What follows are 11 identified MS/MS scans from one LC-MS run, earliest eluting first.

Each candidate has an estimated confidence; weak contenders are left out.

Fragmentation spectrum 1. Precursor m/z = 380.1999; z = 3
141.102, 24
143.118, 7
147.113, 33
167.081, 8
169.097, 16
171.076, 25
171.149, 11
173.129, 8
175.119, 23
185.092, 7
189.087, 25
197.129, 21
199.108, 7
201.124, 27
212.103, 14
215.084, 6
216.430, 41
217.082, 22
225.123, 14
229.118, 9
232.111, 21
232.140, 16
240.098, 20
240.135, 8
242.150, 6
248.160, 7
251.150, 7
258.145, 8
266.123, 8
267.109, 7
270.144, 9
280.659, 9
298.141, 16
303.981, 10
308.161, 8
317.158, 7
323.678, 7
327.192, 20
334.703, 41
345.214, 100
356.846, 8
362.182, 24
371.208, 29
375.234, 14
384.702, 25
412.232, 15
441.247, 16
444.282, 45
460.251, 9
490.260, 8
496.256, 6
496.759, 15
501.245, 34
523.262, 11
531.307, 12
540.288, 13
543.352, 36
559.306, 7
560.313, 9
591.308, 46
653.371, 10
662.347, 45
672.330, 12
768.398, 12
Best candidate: EQLDLQHQK
Confidence: 0.99
Precursor mass error: +0.0 ppm; Order not shown by the fragments: E1-Q2, H7-Q8
Fragment assignments:
- y1, 147.113
- b2-H2O, 240.098
- y2-NH3, 258.145
- y5++, 327.192
- y6++, 384.702
- y3, 412.232
- y7++, 441.247
- y8-NH3++, 496.759
- y4-NH3, 523.262
- y4, 540.288
- y5, 653.371
- y6, 768.398

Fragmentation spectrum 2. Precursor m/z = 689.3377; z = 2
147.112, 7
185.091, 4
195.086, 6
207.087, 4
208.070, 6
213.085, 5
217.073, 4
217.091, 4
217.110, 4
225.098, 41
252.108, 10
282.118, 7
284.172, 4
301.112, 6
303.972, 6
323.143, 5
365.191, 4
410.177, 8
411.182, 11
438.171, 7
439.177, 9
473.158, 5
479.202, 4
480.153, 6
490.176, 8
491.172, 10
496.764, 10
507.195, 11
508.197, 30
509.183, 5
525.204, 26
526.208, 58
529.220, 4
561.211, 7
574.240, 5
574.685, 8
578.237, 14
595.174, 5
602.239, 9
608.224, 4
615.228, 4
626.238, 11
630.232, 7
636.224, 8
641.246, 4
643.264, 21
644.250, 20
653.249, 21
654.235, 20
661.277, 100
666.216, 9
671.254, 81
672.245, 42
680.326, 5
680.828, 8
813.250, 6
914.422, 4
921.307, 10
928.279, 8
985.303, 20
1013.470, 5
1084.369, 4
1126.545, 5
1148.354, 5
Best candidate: HNIVC(cam)LQNDHK
Confidence: 0.90
Precursor mass error: -0.8 ppm; Order not shown by the fragments: H1-N2, C5-D9
Fragment assignments:
- y1, 147.112
- b2, 252.108
- y2, 284.172
- b3, 365.191
- parent-H2O++, 680.326
- parent-NH3++, 680.828
- y7, 914.422
- y8, 1013.470
- y9, 1126.545

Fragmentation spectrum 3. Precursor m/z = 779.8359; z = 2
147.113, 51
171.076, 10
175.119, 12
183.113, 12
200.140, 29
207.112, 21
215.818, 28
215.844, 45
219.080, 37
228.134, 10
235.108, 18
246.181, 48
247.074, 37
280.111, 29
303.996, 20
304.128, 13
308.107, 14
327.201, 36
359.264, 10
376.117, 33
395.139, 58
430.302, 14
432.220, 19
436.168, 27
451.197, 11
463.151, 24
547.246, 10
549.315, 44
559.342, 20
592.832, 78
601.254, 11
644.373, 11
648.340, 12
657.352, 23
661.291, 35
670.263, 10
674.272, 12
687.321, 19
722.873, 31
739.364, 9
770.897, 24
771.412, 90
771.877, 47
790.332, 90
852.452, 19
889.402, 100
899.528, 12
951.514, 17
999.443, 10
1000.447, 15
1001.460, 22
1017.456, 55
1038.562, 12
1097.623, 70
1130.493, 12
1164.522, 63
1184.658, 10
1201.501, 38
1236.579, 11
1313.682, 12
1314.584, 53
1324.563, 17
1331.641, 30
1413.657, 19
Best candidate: YAC(cam)FQVENDQER
Confidence: 0.99
Precursor mass error: +3.5 ppm; Order not shown by the fragments: Y1-A2, Q10-E11
Fragment assignments:
- y1, 175.119
- a2, 207.112
- b2, 235.108
- b3, 395.139
- y3, 432.220
- internal C(cam)FQ, 436.168
- y4, 547.246
- y5, 661.291
- b5, 670.263
- y6, 790.332
- y7, 889.402
- y8-H2O, 999.443
- y8, 1017.456
- y9, 1164.522
- y10, 1324.563

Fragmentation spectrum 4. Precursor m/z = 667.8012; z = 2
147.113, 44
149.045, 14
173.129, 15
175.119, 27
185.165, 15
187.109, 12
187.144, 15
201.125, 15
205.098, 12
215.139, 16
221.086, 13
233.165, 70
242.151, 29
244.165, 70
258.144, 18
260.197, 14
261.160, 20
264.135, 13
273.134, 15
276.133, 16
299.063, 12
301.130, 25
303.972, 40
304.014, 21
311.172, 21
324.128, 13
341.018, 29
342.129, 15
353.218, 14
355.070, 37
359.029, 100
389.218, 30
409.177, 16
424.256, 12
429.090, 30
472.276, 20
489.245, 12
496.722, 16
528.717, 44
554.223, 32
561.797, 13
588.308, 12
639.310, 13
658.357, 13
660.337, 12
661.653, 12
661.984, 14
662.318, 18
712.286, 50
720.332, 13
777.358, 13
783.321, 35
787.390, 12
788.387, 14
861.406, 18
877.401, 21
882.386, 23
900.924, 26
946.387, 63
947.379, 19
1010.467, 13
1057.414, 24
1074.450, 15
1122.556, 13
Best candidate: LFQYASTDM(ox)DK
Confidence: 0.99
Precursor mass error: +1.4 ppm; Order not shown by the fragments: L1-F2, S6-D8, M9-D10
Fragment assignments:
- y1, 147.113
- a2, 233.165
- b2, 261.160
- b3, 389.218
- y3, 409.177
- y9-H2O++, 528.717
- y6, 712.286
- y7, 783.321
- y8-CH4SO, 882.386
- y8, 946.387
- y9-NH3, 1057.414
- y9, 1074.450

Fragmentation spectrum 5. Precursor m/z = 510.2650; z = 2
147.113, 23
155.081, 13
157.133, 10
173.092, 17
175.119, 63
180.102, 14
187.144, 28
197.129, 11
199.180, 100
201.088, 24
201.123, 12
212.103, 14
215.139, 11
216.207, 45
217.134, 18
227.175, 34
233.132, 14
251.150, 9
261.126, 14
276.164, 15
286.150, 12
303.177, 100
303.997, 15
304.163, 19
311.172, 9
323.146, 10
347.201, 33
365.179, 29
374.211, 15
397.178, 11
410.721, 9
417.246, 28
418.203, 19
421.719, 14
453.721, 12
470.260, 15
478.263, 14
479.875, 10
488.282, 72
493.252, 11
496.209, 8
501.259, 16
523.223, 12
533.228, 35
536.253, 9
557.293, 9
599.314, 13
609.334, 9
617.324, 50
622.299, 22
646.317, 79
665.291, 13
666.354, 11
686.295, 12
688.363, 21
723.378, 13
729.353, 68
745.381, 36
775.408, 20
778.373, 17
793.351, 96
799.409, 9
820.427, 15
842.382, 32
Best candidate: LLM(ox)LDDQR
Confidence: 0.99
Precursor mass error: +3.6 ppm; Order not shown by the fragments: none
Fragment assignments:
- y1, 175.119
- a2, 199.180
- b2, 227.175
- y2-NH3, 286.150
- y2, 303.177
- y6-CH4SO++, 365.179
- b3, 374.211
- y6++, 397.178
- y3, 418.203
- y7-CH4SO++, 421.719
- y7++, 453.721
- parent-CH4SO++, 478.263
- parent-H2O++, 501.259
- y4, 533.228
- y5, 646.317
- y6-CH4SO, 729.353
- y6, 793.351
Probable second peptide in the scan: VGGHAAEYGAEALER (3+, m/z 510.58): y2 304.163, y3 417.246, y4 488.282, b6 493.252, y5 617.324, y6 688.363, y7 745.381, b9 842.382

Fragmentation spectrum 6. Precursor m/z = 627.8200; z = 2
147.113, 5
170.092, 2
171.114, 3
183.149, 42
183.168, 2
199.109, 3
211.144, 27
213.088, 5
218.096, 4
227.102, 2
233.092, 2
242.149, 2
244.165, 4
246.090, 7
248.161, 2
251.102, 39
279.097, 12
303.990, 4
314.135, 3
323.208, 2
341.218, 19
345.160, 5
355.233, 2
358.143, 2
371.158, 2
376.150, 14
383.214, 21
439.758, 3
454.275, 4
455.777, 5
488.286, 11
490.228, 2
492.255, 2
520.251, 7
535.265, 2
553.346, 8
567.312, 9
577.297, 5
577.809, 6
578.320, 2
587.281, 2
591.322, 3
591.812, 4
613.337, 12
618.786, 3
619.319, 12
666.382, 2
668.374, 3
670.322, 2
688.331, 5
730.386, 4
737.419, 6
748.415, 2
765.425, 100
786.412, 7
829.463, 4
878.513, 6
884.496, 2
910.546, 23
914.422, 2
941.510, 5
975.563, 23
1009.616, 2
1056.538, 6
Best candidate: TPDGFAVPEPPK
Confidence: 0.99
Precursor mass error: -3.0 ppm; Order not shown by the fragments: P8-E9
Fragment assignments:
- y1, 147.113
- a2, 171.114
- b2, 199.109
- y2, 244.165
- b3, 314.135
- y3-H2O, 323.208
- y3, 341.218
- b4, 371.158
- y5, 567.312
- y11++, 577.297
- y6, 666.382
- b7-H2O, 670.322
- b7, 688.331
- y7, 737.419
- y8, 884.496
- b9, 914.422
- y9, 941.510
- y10, 1056.538

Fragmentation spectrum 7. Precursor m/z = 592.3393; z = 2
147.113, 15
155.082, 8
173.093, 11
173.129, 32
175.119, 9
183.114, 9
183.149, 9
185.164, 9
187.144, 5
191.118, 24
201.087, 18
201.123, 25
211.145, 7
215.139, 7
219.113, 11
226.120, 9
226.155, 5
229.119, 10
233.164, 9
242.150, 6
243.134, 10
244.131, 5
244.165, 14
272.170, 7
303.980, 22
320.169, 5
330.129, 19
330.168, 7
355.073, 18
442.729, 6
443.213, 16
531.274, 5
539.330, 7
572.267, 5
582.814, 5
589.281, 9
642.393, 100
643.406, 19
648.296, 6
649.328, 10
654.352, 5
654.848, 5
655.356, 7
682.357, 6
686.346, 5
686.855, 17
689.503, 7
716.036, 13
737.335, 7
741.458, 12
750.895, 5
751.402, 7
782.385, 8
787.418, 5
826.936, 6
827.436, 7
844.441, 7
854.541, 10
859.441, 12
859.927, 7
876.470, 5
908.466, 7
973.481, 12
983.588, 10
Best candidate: AEELVPALVSR
Confidence: 0.99
Precursor mass error: +2.7 ppm; Order not shown by the fragments: A1-E2, P6-S10
Fragment assignments:
- a2, 173.093
- y1, 175.119
- b2, 201.087
- b3, 330.129
- b4, 443.213
- y6, 642.393
- y7, 741.458
- y8, 854.541
- y9, 983.588

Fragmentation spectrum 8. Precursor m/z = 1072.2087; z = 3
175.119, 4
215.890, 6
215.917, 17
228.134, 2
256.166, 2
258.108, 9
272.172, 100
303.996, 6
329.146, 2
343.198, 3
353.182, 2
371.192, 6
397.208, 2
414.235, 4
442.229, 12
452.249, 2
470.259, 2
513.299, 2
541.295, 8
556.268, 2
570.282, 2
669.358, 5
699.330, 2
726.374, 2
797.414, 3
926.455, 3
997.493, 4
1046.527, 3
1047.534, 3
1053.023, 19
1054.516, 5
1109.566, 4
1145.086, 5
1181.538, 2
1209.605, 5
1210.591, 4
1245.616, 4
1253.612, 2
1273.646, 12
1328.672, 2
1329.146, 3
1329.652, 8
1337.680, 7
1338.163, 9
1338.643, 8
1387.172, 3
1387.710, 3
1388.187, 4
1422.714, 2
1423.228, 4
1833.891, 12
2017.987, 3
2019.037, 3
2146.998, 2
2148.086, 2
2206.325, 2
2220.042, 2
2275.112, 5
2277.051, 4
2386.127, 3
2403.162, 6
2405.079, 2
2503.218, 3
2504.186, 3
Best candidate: ADALAVQGAEAIPVQGAEAPDNQRAEALADPR
Confidence: 0.90
Precursor mass error: +0.9 ppm; Order not shown by the fragments: A1-A3, P13-D30
Fragment assignments:
- y1, 175.119
- internal VQ, 228.134
- internal ALA, 256.166
- b3, 258.108
- y2, 272.172
- internal GAEA, 329.146
- a4, 343.198
- b4-H2O, 353.182
- b4, 371.192
- internal LADP, 397.208
- a5, 414.235
- b5, 442.229
- a6, 513.299
- b6, 541.295
- b7, 669.358
- b8, 726.374
- b9, 797.414
- b10, 926.455
- b11, 997.493
- y20++, 1053.023
- y21++, 1109.566
- y22++, 1145.086
- y23++, 1209.605
- y25++, 1273.646
- y26-H2O++, 1328.672
- y26-NH3++, 1329.146
- y26-NH3++ isotope, 1329.652
- y12-NH3, 1338.643
- y28++, 1422.714
- y28++ isotope, 1423.228

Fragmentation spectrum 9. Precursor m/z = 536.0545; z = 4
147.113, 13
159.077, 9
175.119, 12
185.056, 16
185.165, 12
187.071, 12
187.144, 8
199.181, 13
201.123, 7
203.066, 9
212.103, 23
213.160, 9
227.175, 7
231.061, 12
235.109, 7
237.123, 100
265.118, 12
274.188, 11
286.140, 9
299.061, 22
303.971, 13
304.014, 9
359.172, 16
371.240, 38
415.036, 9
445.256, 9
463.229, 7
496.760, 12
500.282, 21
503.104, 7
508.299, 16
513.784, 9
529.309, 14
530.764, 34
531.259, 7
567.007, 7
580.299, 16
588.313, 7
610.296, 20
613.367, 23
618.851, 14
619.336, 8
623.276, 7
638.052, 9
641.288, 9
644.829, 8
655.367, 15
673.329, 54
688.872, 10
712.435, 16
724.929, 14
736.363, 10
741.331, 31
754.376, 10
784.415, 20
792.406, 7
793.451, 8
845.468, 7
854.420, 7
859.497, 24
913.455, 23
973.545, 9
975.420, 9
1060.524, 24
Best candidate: DDVILHVLPLHHVHGVVNK
Confidence: 0.90
Precursor mass error: -0.8 ppm; Order not shown by the fragments: V3-I4, V7-L8, P9-L10, H12-N18
Fragment assignments:
- y1, 147.113
- a2, 203.066
- b2, 231.061
- y8++, 445.256
- y9++, 513.784
- y14+++, 529.309
- y15+++, 567.007
- y11++, 618.851
- y13++, 724.929
- y14++, 793.451

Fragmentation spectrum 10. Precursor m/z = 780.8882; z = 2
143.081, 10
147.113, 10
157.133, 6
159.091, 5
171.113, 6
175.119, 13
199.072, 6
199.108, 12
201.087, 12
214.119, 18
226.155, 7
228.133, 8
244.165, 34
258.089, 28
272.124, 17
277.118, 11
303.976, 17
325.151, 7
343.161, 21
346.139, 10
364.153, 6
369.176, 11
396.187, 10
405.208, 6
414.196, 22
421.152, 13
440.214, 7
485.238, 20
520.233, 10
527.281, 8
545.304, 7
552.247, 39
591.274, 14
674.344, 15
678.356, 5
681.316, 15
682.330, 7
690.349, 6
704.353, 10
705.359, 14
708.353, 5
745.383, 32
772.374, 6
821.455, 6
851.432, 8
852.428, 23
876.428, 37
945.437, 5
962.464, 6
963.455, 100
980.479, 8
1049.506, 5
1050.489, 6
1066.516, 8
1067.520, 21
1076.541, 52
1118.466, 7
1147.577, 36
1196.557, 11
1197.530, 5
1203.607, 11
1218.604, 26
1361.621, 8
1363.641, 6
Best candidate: AAAEAALSMAEEQIR
Confidence: 0.99
Precursor mass error: +0.3 ppm; Order not shown by the fragments: E12-I14
Fragment assignments:
- b2, 143.081
- y1, 175.119
- internal AE, 201.087
- b3, 214.119
- internal AAE, 272.124
- b4-H2O, 325.151
- b4, 343.161
- b5-H2O, 396.187
- b5, 414.196
- b6, 485.238
- y4, 545.304
- y5, 674.344
- y6, 745.383
- parent-NH3++, 772.374
- y7, 876.428
- y8-H2O, 945.437
- y8, 963.455
- y9, 1076.541
- y10, 1147.577
- y11, 1218.604
Probable second peptide in the scan: ESFESQFLADTER (2+, m/z 779.86): b3 364.153, y3 405.208, y4 520.233, y5 591.274, y6 704.353, y9 1066.516

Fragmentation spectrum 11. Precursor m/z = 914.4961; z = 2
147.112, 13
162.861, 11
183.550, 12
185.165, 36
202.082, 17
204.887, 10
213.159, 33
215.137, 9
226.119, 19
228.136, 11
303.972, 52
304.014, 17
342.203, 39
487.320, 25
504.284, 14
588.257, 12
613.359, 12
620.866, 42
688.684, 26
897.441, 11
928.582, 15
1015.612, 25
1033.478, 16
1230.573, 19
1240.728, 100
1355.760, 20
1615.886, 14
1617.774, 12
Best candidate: LVEMDPQSGTGLIGLGIK
Confidence: 0.90
Precursor mass error: -1.9 ppm; Order not shown by the fragments: L1-V2, P6-Q7, G9-I13, G14-I17
Fragment assignments:
- y1, 147.112
- a2, 185.165
- b2, 213.159
- internal PQ, 226.119
- internal GLG, 228.136
- b3, 342.203
- y5, 487.320
- y13++, 620.866
- y10, 928.582
- y11, 1015.612
- y13, 1240.728
- y14, 1355.760

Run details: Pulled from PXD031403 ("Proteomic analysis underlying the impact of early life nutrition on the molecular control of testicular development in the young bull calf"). The biological material was derived from Bos taurus. Testis tissue homogenized, digested with PreOmics iST kit; label-free DDA on Q Exactive HF-X with M-Class UPLC, C18 column, 85 min gradient. Conditions of this sample: material: testes parenchyma. The protein sample was treated with trypsin for digestion. Fragmentation by HCD.